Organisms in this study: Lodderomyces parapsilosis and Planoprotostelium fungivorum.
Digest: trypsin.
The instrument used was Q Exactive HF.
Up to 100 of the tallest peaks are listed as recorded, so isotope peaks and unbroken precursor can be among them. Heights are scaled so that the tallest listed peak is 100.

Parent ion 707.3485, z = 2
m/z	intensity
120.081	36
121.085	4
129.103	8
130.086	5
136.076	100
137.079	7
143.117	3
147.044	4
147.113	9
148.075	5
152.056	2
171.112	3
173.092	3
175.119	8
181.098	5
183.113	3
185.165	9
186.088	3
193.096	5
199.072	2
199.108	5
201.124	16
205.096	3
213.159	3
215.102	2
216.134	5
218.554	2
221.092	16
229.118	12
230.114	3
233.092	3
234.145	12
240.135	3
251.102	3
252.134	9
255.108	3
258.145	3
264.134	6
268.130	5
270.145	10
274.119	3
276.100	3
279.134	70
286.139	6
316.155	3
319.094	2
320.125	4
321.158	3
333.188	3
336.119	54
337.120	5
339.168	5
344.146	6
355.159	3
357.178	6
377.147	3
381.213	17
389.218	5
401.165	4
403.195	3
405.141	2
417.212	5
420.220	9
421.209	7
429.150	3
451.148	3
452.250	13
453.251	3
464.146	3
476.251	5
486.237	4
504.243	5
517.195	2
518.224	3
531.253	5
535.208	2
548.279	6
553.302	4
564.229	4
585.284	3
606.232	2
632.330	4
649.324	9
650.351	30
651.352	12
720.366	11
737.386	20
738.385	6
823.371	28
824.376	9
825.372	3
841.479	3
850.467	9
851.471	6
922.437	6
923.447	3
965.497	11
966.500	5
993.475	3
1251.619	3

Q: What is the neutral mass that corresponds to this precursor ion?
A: The value is 1412.682 Da, the product of (m/z − 1.00728) and 2.

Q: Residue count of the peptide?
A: 13 residues in total.

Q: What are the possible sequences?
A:
1) YGDLDLSPTAFSK, probability 99%

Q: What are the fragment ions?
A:
136.076 immonium Y
336.119 b3
120.081 immonium F
650.351 y6
737.386 y7
381.213 y3
221.092 b2
201.124 LS internal
452.250 y4
229.118 DL internal
651.352 y6 isotope
234.145 y2
965.497 y9
270.145 PTA internal
850.467 y8
252.134 PTA-18 internal
147.113 y1
129.103 y1-18
137.079 immonium Y isotope
357.178 SPTA internal
851.471 y8 isotope
286.139 GDL internal
738.385 y7 isotope
344.146 DLD internal
504.243 PTAFS internal
181.098 PT-18 internal
337.120 b3 isotope
417.212 PTAF internal
130.086 y1-17
966.500 y9 isotope
216.134 y2-18
193.096 a2
199.108 PT internal
401.165 GDLD internal
553.302 y5
564.229 b5
121.085 immonium F isotope
183.113 LS-18 internal
453.251 y4 isotope
173.092 TA internal
171.112 PT-28 internal

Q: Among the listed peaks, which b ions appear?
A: b2, b3 and b5.